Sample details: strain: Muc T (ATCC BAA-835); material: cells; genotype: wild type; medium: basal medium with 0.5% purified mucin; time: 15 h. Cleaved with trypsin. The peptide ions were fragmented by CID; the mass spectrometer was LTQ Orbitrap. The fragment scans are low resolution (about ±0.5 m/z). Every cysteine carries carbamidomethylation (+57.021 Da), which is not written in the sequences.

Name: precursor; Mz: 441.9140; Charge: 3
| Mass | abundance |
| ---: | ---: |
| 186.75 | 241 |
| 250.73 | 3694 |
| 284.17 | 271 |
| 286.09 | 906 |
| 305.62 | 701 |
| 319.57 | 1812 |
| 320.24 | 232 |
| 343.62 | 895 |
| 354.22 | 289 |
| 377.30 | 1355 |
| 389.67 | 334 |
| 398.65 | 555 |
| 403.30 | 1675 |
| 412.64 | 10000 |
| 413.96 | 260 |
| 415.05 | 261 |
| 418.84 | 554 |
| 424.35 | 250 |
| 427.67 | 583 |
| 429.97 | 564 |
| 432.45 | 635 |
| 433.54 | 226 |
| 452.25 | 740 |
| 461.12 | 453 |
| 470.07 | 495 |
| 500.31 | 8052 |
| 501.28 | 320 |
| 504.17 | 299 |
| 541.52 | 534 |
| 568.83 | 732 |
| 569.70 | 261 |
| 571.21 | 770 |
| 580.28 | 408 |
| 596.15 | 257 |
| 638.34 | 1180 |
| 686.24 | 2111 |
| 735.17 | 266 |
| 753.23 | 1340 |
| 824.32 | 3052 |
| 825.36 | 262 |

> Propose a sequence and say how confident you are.
LKVEPADAPGQAK
Confidence: confident

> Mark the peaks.
m/z 250.73: y5++
m/z 284.17: b5++
m/z 286.09: y6++
m/z 319.57: b6++
m/z 343.62: y7++
m/z 377.30: b7++
m/z 403.30: y4+
m/z 412.64: b8++
m/z 427.67: y9++
m/z 461.12: b9++
m/z 470.07: b4+
m/z 500.31: y5+
m/z 501.28: y5+ isotope
m/z 571.21: y6+
m/z 638.34: b6+
m/z 686.24: y7+
m/z 753.23: b7+
m/z 824.32: b8+
m/z 825.36: b8+ isotope